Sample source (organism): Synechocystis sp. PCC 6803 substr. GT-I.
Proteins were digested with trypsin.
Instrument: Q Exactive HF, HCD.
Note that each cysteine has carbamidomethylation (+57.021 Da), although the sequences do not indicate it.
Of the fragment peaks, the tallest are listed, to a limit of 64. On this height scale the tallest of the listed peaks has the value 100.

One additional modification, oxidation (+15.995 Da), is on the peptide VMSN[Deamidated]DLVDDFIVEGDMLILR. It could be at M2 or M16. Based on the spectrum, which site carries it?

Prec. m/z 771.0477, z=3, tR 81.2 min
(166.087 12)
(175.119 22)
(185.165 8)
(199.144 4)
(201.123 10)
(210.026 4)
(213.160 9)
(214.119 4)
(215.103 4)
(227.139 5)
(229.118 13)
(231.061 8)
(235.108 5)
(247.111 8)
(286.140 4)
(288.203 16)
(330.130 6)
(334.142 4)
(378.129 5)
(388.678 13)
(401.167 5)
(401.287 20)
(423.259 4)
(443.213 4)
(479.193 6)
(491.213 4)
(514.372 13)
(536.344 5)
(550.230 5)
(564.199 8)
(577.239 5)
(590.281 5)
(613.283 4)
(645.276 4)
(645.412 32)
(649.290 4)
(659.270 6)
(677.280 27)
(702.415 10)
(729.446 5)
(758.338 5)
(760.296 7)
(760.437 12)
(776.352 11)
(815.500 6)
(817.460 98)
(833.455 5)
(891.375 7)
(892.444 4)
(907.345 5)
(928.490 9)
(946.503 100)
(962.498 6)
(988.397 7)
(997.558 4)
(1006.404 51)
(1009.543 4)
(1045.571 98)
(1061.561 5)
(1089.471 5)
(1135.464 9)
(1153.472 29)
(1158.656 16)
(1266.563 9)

The site of modification is M2; the peptide is VM[Oxidation]SN[Deamidated]DLVDDFIVEGDMLILR. On the basis of y7 at 817.460, y8 at 946.503 and y9 at 1045.571, the site that fits is M2, not M16.

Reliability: 95%
Fragment ions: 175.119 (y1), 185.165 (int LV-CO), 201.123 (int DL-CO), 213.160 (int LV), 215.103 (int VD), 229.118 (int DL), 231.061 (int N[Deamidated]D), 247.111 (b2), 286.140 (int VEG), 288.203 (y2), 330.130 (int VDD), 334.142 (b3), 378.129 (int DDF), 401.167 (int VEGD), 401.287 (y3), 443.213 (int N[Deamidated]DLV), 491.213 (int DDFI), 514.372 (y4), 564.199 (b5), 613.283 (b6-CH4SO), 645.412 (y5), 649.290 (a6), 659.270 (b6-H2O), 677.280 (b6), 758.338 (b7-H2O), 760.437 (y6), 776.352 (b7), 817.460 (y7), 891.375 (b8), 928.490 (y8-H2O), 946.503 (y8), 988.397 (b9-H2O), 1006.404 (b9), 1045.571 (y9), 1089.471 (b10-CH4SO), 1135.464 (b10-H2O), 1153.472 (b10), 1158.656 (y10), 1266.563 (b11)